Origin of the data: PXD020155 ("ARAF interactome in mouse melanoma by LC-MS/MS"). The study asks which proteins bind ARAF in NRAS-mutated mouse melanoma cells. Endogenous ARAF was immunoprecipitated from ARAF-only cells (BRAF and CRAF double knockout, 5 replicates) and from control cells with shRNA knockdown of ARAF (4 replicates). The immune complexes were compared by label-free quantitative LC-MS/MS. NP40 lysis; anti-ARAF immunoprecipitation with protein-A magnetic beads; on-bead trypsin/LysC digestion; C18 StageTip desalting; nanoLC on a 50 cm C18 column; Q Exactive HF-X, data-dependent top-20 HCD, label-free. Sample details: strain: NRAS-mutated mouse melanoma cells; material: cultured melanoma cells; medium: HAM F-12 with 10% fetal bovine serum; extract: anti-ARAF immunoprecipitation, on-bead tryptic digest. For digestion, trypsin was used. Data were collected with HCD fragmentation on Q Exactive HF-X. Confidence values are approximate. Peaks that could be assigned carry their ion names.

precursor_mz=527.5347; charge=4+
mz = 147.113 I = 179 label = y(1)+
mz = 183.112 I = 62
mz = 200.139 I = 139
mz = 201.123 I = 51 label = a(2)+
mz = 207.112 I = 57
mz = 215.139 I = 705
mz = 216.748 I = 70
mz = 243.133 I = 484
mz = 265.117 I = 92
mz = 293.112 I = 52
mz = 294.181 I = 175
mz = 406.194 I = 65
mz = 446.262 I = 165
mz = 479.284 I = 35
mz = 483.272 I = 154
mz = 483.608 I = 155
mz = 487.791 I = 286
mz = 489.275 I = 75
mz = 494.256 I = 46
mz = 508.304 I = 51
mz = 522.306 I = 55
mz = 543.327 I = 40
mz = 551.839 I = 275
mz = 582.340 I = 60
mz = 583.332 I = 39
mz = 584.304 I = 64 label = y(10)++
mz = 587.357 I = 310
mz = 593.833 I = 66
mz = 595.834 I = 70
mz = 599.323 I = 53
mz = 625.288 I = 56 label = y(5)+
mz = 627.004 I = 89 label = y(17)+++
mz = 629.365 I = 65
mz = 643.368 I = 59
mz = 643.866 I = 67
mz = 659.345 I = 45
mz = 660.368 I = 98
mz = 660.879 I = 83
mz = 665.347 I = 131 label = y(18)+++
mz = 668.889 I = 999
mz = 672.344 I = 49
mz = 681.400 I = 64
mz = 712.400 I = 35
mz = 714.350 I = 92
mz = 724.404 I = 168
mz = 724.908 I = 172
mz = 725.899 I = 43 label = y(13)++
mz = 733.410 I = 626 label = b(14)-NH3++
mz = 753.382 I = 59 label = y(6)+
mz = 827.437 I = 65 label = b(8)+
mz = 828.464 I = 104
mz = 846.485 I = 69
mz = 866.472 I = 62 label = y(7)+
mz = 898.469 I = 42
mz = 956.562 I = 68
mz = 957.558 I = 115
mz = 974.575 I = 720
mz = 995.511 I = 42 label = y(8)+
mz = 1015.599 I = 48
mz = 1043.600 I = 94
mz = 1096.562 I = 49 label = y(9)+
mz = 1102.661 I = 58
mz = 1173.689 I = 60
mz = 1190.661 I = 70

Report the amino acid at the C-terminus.
Lysine, K.

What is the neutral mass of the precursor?
Neutral mass: 2106.110 Da; formula: (m/z − 1.00728) × 4.

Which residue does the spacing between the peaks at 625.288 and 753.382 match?
Taking the difference yields 128.094, in agreement with lysine (K), residue mass 128.095.

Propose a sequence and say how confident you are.
* LDSQRGAVIATELKNNSYK (very high)

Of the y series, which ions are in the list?
y1, y5, y6, y7, y8, y9, y10, y13, y17 and y18.